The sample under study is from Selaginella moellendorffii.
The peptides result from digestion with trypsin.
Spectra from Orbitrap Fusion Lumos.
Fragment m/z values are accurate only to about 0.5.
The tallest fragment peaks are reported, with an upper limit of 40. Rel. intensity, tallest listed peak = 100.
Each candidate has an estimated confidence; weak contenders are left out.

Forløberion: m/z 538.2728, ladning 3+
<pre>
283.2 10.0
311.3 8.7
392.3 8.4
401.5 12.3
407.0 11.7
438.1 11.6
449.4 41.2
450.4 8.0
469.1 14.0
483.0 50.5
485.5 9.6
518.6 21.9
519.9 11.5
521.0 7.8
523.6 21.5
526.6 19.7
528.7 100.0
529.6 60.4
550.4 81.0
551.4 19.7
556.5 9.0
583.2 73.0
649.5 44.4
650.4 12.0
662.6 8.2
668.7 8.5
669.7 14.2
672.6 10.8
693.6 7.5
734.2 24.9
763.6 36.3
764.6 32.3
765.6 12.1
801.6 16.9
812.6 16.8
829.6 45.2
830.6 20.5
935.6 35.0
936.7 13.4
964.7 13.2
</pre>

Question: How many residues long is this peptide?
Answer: A total of 15 residues.

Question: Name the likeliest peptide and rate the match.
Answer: KFPGLEEYVTGGGMK (99%)

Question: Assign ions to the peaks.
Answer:
* 392.3 = y4
* 401.5 = b7^2
* 407.0 = y8^2
* 449.4 = y5
* 450.4 = y5 isotope
* 483.0 = b8^2
* 523.6 = b9-18^2
* 550.4 = y6
* 551.4 = y6 isotope
* 583.2 = b10^2
* 649.5 = y7
* 650.4 = y7 isotope
* 668.7 = b13^2
* 669.7 = y13^2
* 672.6 = b6
* 734.2 = b14^2 or y14-18^2
* 801.6 = b7
* 812.6 = y8
* 964.7 = b8